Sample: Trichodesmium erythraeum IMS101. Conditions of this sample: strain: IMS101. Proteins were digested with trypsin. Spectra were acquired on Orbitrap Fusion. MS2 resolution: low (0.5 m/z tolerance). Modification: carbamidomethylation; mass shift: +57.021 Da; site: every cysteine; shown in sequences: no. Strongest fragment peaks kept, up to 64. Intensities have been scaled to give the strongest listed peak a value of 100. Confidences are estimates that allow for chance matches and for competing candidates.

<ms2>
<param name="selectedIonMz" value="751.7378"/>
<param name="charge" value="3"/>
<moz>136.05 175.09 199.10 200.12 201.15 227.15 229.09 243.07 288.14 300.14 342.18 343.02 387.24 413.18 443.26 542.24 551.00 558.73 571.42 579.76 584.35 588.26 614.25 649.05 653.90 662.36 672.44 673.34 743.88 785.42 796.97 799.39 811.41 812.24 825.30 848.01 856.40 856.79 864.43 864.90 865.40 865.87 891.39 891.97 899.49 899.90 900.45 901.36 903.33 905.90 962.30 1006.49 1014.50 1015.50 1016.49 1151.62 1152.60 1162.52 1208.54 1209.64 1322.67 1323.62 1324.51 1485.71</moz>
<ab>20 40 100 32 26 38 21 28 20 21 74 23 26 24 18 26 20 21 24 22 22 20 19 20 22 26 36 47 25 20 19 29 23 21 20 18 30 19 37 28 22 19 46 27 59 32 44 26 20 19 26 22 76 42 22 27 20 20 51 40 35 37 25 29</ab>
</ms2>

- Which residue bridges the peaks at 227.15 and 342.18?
  The two peaks differ by 115.03; this matches aspartate (D), residue mass 115.03.

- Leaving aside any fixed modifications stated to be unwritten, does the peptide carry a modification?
  Modifications to report: none.

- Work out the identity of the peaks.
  [(175.09, "y1 +R"), (288.14, "y2 +I"), (387.24, "y3 +V"), (571.42, "y5 +AI"), (672.44, "y6 +T"), (785.42, "y7 +I"), (899.49, "y8 +N"), (1014.50, "y9 +D"), (1151.62, "y10 +H"), (1208.54, "y11 +G"), (1322.67, "y12 +N"), (1485.71, "y13 +Y"), (743.88, "y13^2+"), (864.43, "y15^2+ +NQ"), (899.90, "y16^2+ +A"), (227.15, "b2 +LI"), (342.18, "b3 +D"), (199.10, "a2"), (136.05, "imm(Y)"), (1015.50, "y9 iso1"), (1152.60, "y10 iso1"), (1209.64, "y11 iso1")]

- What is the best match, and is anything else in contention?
  LIDLANQYNGHDNITAIVIR [99%]